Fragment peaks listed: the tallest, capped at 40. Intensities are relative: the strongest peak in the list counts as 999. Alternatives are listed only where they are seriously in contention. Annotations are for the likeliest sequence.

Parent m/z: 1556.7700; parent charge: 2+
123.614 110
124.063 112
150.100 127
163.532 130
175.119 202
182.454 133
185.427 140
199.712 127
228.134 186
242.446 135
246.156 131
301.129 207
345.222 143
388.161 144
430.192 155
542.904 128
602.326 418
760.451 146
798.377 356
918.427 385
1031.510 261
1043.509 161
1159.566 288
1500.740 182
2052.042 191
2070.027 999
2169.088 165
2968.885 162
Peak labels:
175.119  y1
246.156  y2
345.222  y3
602.326  y5
918.427  y8
1031.510  y9
1159.566  y10
1500.740  y13
2070.027  y19
2169.088  y20
1043.509  b9
798.377  b7-18
228.134  internal VQ
301.129  internal WN
388.161  internal SWN
430.192  internal NSEV
Assignment: ISWNSEVQVPSGSLQNNIQLSNDQEVAR
Posterior probability: 90%
Elemental formula: C131H210N40O48; Theoretical neutral mass: 3111.5221 Da; Error: +1.1 ppm; Explained intensity: 73%; Bonds covered: 10 of 27; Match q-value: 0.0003; Order taken from the database: I1-Q8, P10-Q15, N16-I18, S21-D23, Q24-E25

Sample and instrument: Proteolysis was carried out with trypsin. The instrument used was Q Exactive.